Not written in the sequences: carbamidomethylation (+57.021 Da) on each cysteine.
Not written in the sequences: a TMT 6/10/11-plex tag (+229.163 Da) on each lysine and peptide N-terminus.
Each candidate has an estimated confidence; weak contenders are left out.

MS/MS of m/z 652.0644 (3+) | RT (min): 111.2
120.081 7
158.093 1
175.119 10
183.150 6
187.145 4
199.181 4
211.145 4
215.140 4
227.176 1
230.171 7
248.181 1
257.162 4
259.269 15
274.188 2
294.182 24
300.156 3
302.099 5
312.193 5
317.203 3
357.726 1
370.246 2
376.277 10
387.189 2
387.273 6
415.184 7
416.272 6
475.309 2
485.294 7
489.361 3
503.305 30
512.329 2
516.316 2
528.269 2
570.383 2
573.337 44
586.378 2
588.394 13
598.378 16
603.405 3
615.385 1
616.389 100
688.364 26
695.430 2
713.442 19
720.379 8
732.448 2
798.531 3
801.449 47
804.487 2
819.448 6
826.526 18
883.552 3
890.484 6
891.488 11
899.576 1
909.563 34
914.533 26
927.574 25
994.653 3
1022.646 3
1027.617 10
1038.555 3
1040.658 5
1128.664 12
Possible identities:
1) SVSLPITLIIDGEIVR (tentative, 50%)
2) SVSLPITLIIDGELVR (tentative, 50%)
The I/L forms fit the peaks equally well.
Neutral mass: 1953.171 Da
Assignments for the leading candidate: {"616.39": "b4", "801.45": "y7", "573.34": "y5", "909.56": "b7-18", "503.31": "b3", "914.53": "y8", "688.36": "y6", "927.57": "b7", "294.18": "internal PIT-18", "713.44": "b5", "826.53": "b6", "598.38": "b4-18", "588.39": "a4", "1128.66": "y10", "175.12": "y1", "1027.62": "y9", "485.29": "b3-18", "415.18": "internal IDGE", "230.17": "intact tag", "183.15": "internal LP-28", "387.27": "y3", "416.27": "b2", "312.19": "internal PIT", "302.10": "internal DGE", "1040.66": "b8", "187.15": "internal IT-28", "199.18": "internal LI-28", "215.14": "internal IT", "257.16": "y2-17", "211.15": "internal LP", "798.53": "a6", "300.16": "internal GEI", "1022.65": "b8-18", "317.20": "b1", "274.19": "y2", "695.43": "b5-18", "475.31": "a3", "370.25": "y3-17", "516.32": "y4", "227.18": "internal LI", "158.09": "y1-17", "899.58": "a7"}

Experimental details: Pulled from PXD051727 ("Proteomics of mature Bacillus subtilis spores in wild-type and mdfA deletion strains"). The sample material stems from Bacillus subtilis PY79. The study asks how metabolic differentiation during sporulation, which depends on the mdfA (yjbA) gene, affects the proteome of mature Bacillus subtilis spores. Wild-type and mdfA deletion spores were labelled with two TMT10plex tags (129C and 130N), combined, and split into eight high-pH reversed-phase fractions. Conditions of this sample: strain: PY79; material: mature spores; extract: high pH reversed-phase peptide fraction; fraction: 6. The peptides result from digestion with trypsin. What were the spectra measured on? Orbitrap Fusion.